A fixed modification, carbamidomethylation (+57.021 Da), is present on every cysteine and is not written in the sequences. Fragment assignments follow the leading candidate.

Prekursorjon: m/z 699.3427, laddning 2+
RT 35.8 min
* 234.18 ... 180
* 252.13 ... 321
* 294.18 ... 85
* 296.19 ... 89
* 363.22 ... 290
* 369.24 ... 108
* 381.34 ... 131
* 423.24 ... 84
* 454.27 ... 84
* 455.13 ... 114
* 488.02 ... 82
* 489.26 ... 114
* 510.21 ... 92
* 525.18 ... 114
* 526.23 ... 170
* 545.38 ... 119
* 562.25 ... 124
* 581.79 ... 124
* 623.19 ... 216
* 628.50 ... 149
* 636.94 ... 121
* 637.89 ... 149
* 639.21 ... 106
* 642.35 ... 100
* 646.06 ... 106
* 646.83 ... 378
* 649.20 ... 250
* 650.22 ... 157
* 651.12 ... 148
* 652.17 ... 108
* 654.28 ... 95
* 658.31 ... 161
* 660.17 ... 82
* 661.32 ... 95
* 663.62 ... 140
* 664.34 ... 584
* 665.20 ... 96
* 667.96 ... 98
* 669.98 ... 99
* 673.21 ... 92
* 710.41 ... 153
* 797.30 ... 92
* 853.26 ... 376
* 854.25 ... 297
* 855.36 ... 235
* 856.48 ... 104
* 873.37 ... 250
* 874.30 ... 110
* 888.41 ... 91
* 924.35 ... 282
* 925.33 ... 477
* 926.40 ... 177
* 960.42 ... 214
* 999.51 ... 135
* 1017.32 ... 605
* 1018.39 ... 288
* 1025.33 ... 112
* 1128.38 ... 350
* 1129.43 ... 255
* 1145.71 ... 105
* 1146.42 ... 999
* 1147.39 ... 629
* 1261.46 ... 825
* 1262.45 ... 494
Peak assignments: 252.13 = y2 +PK[+8.0142], 510.21 = y4 +EE, 623.19 = y5 +L, 710.41 = y6 +S, 873.37 = y7 +Y, 960.42 = y8 +S, 1017.32 = y9 +G, 1146.42 = y10 +E, 1261.46 = y11 +D, 525.18 = b5, 888.41 = b8 +YSL, 1128.38 = b10-H2O, 234.18 = y2-H2O or b2-H2O, 363.22 = y3-H2O or b3-H2O, 874.30 = y7 isotope, 1018.39 = y9 isotope, 1147.39 = y10 isotope, 1262.45 = y11 isotope
ID: K[+8.0142]DEGSYSLEEPK[+8.0142] (prob. 0.99)
PTMs: a heavy SILAC label on K1 and a heavy SILAC label on K12; Formula: C47[13C]12H92N10[15N]4O24; Precursor error: +1.1 ppm; Explained intensity: 46%; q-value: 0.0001; From protein: Syndecan-1 (SDC1, P18827); Protein positions: 281-292; Species: Homo sapiens; Measured neutral mass: 1396.671 Da; Residues the ladder does not order: P11-K12

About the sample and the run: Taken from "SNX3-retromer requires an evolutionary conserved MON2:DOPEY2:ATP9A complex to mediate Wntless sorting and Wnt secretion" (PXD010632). Taxonomy: Homo sapiens. Experimental condition: strain: RPE-1; material: cell lysate; extract: GFP nanotrap immunoprecipitation; silac channels: GFP (light), GFP-SNX3 (medium), GFP-SNX12 (heavy). Digestion: trypsin. Instrument: LTQ Orbitrap Velos, CID. Fragment masses are of low resolution, good to about 0.5 m/z.